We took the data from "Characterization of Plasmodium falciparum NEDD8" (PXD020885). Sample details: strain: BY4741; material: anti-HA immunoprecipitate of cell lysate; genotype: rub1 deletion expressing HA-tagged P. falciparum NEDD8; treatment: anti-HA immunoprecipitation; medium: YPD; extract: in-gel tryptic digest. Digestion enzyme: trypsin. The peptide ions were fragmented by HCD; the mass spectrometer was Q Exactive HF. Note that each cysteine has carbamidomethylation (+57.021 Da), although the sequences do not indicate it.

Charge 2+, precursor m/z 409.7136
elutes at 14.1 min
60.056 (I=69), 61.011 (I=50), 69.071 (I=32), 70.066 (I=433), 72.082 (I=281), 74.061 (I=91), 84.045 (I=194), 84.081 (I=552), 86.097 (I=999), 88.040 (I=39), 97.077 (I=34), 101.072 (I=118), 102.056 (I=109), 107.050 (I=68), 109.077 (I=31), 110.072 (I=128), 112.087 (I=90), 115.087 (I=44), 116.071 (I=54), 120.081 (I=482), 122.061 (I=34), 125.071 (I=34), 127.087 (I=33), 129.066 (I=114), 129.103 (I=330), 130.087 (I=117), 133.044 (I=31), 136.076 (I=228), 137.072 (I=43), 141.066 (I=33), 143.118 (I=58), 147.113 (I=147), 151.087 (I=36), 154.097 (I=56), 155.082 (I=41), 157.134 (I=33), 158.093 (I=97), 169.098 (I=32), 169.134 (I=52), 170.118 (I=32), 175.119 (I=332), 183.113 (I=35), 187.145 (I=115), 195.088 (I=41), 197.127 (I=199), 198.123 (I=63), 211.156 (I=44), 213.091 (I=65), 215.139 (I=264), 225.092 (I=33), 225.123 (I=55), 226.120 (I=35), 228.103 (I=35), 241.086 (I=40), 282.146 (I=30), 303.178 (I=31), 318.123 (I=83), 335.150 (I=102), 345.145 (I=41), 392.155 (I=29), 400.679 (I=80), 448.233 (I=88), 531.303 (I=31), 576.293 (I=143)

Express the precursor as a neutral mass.
817.413 Da, found by subtracting 1.00728 from the m/z and multiplying the difference by 2.

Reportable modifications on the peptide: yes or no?
Negative.

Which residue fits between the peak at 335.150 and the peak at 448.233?
The gap comes to 113.083. The residue that fits is leucine or isoleucine (L/I), residue mass 113.084.

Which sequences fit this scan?
EIGAICR
Conf.: 0.95

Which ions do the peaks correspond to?
Imm-E-H2O at 84.045; Imm-L/I at 86.097; a1 at 102.056; Imm-R-NH3 at 112.087; Imm-C(cam) at 133.044; y1-NH3 at 158.093; y1 at 175.119; a2 at 215.139; b2-H2O at 225.123; b3-H2O at 282.146; y2-NH3 at 318.123; y2 at 335.150; y3 at 448.233; y5 at 576.293

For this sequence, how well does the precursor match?
+1.2 ppm, based on a calculated m/z of 409.7131.

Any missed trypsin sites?
No.